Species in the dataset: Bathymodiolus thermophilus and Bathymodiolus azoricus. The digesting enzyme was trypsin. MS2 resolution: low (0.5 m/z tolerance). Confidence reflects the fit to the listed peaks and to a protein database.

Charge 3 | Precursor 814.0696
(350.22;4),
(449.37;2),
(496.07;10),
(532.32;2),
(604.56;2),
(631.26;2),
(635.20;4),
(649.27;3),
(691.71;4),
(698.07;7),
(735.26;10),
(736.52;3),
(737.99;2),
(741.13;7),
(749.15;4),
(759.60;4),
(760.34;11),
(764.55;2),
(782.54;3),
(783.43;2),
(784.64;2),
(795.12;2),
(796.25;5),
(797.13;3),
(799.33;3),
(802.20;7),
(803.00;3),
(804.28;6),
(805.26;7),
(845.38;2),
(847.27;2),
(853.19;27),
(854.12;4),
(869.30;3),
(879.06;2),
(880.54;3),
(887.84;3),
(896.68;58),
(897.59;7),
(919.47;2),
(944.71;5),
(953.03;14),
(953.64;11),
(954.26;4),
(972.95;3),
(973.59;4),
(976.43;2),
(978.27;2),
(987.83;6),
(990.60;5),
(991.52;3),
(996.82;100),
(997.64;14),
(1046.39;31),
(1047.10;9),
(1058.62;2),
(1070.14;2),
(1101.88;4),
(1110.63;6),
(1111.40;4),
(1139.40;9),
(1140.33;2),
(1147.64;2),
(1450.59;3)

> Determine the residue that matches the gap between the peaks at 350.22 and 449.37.
Here the gap is 99.15, a match for valine (V) with its residue mass of 99.07.

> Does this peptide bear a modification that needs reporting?
Negative.

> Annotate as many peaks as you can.
990.60 is y8, 496.07 is y8++, 760.34 is y12++, 853.19 is y14++ +GE, 896.68 is y15++ +S, 953.03 is y16++ +L, 996.82 is y17++ +S, 1046.39 is y18++ +V, 1110.63 is y19++ +E, 1139.40 is y20++ +G, 350.22 is b3 +YGE, 449.37 is b4 +V, 649.27 is b6 +SL, 1450.59 is b13, 1147.64 is b20++, 631.26 is b6-H2O, 991.52 is y8 iso1

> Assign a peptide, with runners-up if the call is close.
1. YGEVSLSGEHIYDRPFLWGSK (confidence 99%)

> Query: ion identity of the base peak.
Identity of m/z 996.82: y17++ - the last 17 residues (SLSGEHIYDRPFLWGSK), charge 2+.